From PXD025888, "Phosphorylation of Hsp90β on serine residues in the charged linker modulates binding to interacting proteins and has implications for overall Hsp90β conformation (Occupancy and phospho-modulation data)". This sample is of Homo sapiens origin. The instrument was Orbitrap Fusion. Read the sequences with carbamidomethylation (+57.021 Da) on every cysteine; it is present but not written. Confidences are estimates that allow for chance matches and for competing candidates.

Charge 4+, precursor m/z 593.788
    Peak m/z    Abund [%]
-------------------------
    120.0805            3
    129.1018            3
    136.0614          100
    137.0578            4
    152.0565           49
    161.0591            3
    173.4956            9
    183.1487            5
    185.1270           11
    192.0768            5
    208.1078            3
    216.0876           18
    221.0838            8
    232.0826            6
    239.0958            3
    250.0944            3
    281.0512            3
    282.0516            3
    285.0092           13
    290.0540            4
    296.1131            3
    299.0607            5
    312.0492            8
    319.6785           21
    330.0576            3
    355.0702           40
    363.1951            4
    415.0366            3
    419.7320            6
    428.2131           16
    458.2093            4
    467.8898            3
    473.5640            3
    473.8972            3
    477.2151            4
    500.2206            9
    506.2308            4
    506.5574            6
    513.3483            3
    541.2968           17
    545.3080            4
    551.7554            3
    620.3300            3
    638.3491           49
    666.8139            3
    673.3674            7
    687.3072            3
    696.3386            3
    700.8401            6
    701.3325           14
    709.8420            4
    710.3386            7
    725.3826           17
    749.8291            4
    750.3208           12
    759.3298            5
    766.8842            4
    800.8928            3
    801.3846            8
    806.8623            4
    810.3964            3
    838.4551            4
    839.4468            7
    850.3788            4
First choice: no reliable match
Observed mass: 2371.123 Da